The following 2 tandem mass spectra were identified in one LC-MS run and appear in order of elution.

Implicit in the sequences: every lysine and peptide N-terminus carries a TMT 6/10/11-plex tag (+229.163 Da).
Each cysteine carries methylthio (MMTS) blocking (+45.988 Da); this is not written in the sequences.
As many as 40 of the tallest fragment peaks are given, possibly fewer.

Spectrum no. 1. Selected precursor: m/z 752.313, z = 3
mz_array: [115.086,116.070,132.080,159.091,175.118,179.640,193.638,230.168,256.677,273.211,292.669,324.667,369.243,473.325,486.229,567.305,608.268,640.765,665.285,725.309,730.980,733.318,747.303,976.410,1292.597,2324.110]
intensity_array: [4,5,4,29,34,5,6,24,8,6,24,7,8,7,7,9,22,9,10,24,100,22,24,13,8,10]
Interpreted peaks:
- y1, 175.118
- y6, 733.318
- y8, 976.410
- b1^2, 193.638
- b3^2, 324.667
- parent-CH4SO^3, 730.980
- immonium W, 159.091
- whole tag, 230.168
Call: RM[Oxidation]DEEEEDNEGGEWER
Confidence: fairly high

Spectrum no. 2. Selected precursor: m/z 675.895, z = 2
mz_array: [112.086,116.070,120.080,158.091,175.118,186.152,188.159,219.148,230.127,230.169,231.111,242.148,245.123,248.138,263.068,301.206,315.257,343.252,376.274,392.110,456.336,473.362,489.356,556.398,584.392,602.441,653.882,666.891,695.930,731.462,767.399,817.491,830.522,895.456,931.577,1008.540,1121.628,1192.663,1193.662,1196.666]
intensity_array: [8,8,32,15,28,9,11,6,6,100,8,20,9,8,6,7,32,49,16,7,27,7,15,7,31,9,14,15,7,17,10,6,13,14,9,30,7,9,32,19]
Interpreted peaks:
- y1, 175.118
- y7, 767.399
- y8, 895.456
- y9, 1008.540
- b1, 343.252
- b2, 456.336
- b3, 584.392
- b4, 731.462
- b5, 830.522
- b6, 931.577
- y1-NH3, 158.091
- y2-NH3, 245.123
- a1, 315.257
- a3, 556.398
- parent-H2O^2, 666.891
- int LQ, 242.148
- immonium R-NH3, 112.086
- immonium F, 120.080
- whole tag, 230.169
Call: LLQFVTGTSR
Confidence: fairly high

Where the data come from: The study's record names Mus musculus and Rattus norvegicus. For digestion, trypsin was used. What were the spectra measured on? Q Exactive HF.